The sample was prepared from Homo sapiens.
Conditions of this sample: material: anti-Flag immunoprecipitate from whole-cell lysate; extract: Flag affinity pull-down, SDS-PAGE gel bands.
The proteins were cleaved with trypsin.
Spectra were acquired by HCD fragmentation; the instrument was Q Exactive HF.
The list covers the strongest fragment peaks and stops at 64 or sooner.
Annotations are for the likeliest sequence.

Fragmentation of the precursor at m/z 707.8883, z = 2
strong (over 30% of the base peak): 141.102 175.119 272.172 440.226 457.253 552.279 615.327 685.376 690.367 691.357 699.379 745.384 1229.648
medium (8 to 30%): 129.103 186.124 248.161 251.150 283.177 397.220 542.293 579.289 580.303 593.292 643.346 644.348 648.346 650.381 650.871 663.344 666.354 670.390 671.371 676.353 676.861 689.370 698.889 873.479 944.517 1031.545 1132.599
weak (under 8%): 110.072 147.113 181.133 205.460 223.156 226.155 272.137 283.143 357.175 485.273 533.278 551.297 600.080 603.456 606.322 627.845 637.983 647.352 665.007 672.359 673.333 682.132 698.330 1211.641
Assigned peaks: 175.119 [y1 +R] | 272.172 [y2 +P] | 745.384 [y7] | 873.479 [y8 +K] | 944.517 [y9 +A] | 1031.545 [y10 +S] | 1132.599 [y11 +T] | 1229.648 [y12 +P] | 615.327 [y12++] | 283.177 [b2 +K[Carbamidomethyl]P] | 542.293 [b5 +TSA] | 670.390 [b6 +K] | 1211.641 [y12-H2O] | 606.322 [y12-H2O++] | 699.379 [prec-NH3++] | 226.155 [int. KP] | 357.175 [int. PTSA] | 485.273 [int. PTSAK]
Peptide call: K[Carbamidomethyl]PTSAKPSSTTPR, fair or [Carbamidomethyl]-KPTSAKPSSTTPR, speculative
Protein's organism: Homo sapiens